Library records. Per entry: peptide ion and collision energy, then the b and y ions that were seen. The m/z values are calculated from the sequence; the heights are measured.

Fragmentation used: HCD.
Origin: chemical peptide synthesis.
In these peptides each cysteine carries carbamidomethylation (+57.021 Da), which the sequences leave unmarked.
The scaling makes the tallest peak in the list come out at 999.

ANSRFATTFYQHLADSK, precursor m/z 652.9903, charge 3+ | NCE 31
• 147.113;329 = y1
• 186.087;145 = b2
• 234.145;999 = y2
• 273.119;32 = b3
• 335.680;95 = y6++
• 349.172;66 = y3
• 374.690;14 = b7++
• 399.709;13 = y7++
• 420.209;166 = y4
• 425.214;22 = b8++
• 429.220;32 = b4
• 481.241;102 = y8++
• 498.749;19 = b9++
• 533.293;199 = y5
• 554.775;48 = y9++
• 576.289;23 = b5
• 580.280;32 = b10++
• 605.299;23 = y10++
• 647.326;186 = b6
• 670.352;305 = y6
• 691.341;34 = y12++
• 712.839;182 = b12++
• 748.374;90 = b7
• 769.381;96 = b13++
• 798.410;107 = y7
• 804.900;52 = b14++
• 849.421;194 = b8
• 862.413;416 = b15++
• 943.463;22 = y16++
• 961.474;125 = y8
• 996.490;223 = b9
• 1108.542;32 = y9
• 1159.553;101 = b10
• 1209.590;14 = y10
• 1287.612;195 = b11

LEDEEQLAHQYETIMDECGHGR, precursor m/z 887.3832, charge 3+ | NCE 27
• 175.119;121 = y1
• 232.140;133 = y2
• 243.134;338 = b2
• 358.151;197 = y6++
• 358.161;197 = b3
• 369.199;48 = y3
• 415.664;52 = y7++
• 426.221;70 = y4
• 481.184;262 = y8++
• 487.203;60 = b4
• 537.726;77 = y9++
• 586.251;236 = y5
• 588.250;261 = y10++
• 597.275;75 = b10++
• 616.246;73 = b5
• 678.807;52 = b11++
• 715.294;199 = y6
• 743.328;176 = b12++
• 793.852;406 = b13++
• 798.333;65 = y13++
• 830.321;559 = y7
• 866.862;371 = y14++
• 902.380;468 = y15++
• 958.923;310 = y16++
• 961.361;999 = y8
• 1022.952;255 = y17++
• 1065.485;78 = b9
• 1074.446;169 = y9
• 1087.473;273 = y18++
• 1151.994;179 = y19++
• 1175.493;254 = y10
• 1193.543;67 = b10
• 1209.508;847 = y20++
• 1215.005;60 = b20++
• 1274.029;127 = y21++
• 1356.607;63 = b11

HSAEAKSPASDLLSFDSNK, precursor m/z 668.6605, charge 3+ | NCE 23
• 147.113;140 = y1
• 225.098;430 = b2
• 261.156;70 = y2
• 348.188;301 = y3
• 356.175;65 = b7++
• 425.178;91 = b4
• 440.220;220 = b9++
• 463.215;146 = y4
• 483.736;71 = b10++
• 496.215;219 = b5
• 541.249;459 = b11++
• 597.791;818 = b12++
• 598.793;50 = y11++
• 610.283;278 = y5
• 624.310;293 = b6
• 647.320;820 = y12++
• 654.333;886 = b13++
• 690.836;264 = y13++
• 697.315;999 = y6
• 697.849;221 = b14++
• 711.342;248 = b7
• 754.883;65 = y14++
• 790.402;208 = y15++
• 810.399;740 = y7
• 828.897;506 = b16++
• 854.923;63 = y16++
• 890.442;853 = y17++
• 923.483;225 = y8
• 929.434;80 = b18++
• 933.958;880 = y18++
• 1038.510;183 = y9
• 1125.542;199 = y10
• 1293.632;150 = y12

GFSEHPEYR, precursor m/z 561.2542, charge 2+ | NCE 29
• 175.119;228 = y1
• 205.097;129 = b2
• 292.129;110 = b3
• 338.182;227 = y2
• 351.172;329 = y5++
• 415.693;59 = y6++
• 459.209;482 = y7++
• 532.743;120 = y8++
• 558.231;367 = b5
• 564.278;999 = y4
• 655.283;267 = b6
• 701.337;308 = y5
• 830.379;76 = y6
• 917.411;224 = y7